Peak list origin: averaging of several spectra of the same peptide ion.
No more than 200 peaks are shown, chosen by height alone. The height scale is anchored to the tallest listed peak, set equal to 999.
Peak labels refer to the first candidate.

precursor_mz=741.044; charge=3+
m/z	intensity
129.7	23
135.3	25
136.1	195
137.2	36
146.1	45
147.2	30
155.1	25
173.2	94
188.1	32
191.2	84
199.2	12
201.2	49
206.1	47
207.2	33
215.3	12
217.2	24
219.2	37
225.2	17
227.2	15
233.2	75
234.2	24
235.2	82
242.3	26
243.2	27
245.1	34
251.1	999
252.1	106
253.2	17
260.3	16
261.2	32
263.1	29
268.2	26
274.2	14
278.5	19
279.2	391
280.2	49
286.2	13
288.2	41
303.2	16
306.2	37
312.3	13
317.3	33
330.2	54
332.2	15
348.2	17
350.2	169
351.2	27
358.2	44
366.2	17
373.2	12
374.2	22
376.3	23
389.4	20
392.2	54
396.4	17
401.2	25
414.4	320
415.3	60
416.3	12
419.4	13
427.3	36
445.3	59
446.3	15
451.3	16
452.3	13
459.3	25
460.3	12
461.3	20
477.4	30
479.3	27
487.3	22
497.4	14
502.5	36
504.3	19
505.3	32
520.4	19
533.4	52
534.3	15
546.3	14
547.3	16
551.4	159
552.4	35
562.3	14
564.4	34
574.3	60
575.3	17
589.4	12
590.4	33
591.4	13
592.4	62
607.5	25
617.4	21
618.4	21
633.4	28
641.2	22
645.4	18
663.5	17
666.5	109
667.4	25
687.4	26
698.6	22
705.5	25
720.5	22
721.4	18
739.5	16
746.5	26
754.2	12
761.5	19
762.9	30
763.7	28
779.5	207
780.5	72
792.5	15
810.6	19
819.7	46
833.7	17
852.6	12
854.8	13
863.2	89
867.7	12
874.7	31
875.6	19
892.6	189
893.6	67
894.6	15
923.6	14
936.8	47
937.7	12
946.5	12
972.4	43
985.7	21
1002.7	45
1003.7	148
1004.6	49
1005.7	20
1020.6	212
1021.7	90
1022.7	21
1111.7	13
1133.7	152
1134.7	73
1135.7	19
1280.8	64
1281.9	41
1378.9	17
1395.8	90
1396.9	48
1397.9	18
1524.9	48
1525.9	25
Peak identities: [(317.3, "y3+ +GLK"), (414.4, "y4+ +P"), (551.4, "y5+ +H"), (666.5, "y6+ +D"), (779.5, "y7+ +I"), (892.6, "y8+ +I"), (1020.6, "y9+ +Q"), (1133.7, "y10+ +I"), (1280.8, "y11+ +F"), (1395.8, "y12+ +D"), (698.6, "y12++"), (1524.9, "y13+ +E"), (819.7, "y14++ +L"), (863.2, "y15++ +S"), (279.2, "b2+ +DY"), (350.2, "b3+ +A"), (242.3, "y2-H2O+"), (243.2, "y2-NH3+"), (533.4, "y5-H2O+"), (874.7, "y8-H2O+"), (1002.7, "y9-H2O+"), (1003.7, "y9-NH3+"), (261.2, "b2-H2O+"), (479.3, "b4-H2O+"), (251.1, "a2+"), (136.1, "immonium Y"), (351.2, "b3+ iso1"), (415.3, "y4+ iso1"), (534.3, "y5-H2O+ iso1"), (552.4, "y5+ iso1"), (667.4, "y6+ iso1"), (780.5, "y7+ iso1"), (875.6, "y8-H2O+ iso1"), (893.6, "y8+ iso1"), (1004.6, "y9-NH3+ iso1"), (1021.7, "y9+ iso1"), (1134.7, "y10+ iso1"), (1281.9, "y11+ iso1"), (1396.9, "y12+ iso1"), (1525.9, "y13+ iso1")]
Peptide candidates:
* DYAFSLEDFIQIIDHPGLK: 99%
Molecular formula: C104H153N23O31
Theoretical neutral mass: 2220.1103 Da
Share of listed intensity explained: 60%
Backbone bonds with an ion: 15 of 18
Order taken from the database: D1-Y2, G17-K19

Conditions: Sample organism: Zea mays. MS/MS fragmentation: HCD. Fragments were measured at unit resolution, so match them within 0.5 m/z.